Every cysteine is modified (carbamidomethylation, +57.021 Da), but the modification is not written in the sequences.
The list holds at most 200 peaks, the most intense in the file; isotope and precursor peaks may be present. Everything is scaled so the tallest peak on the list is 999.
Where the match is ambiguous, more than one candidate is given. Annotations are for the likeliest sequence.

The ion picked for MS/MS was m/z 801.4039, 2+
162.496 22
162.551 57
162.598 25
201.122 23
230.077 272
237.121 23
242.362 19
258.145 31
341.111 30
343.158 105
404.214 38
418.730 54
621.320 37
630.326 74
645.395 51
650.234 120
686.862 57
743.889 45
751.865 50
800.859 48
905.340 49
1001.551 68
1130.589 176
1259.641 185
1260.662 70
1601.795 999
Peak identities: y3+ +QEK (404.214), y5+ +KL (645.395), y8+ +DLQ (1001.551), y9+ +E (1130.589), y10+ +E (1259.641), y10++ (630.326), y11++ +I (686.862), y12++ +N (743.889), b2+ +DN (230.077), b3+ +I (343.158), y2-H2O+ (258.145), y10-H2O++ (621.320), precursor+ (1601.795)
Best hit: DNIEEDLQKLQEK
Estimated probability: 99%
PTMs: none
Molecular formula: C67H112N18O27
Monoisotopic mass: 1600.7944 Da
Matched intensity: 78%
Cleavages seen: 7 of 12
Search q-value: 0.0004
Residues whose order the peaks leave open: D6-Q8, K9-L10, Q11-K13

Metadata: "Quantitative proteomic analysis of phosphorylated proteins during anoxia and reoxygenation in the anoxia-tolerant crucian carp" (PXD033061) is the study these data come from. Organism(s): Carassius carassius. The sample: material: brain; extract: phosphopeptides (TiO2 enrichment). Protease for the digest: trypsin. Data acquired on Q Exactive.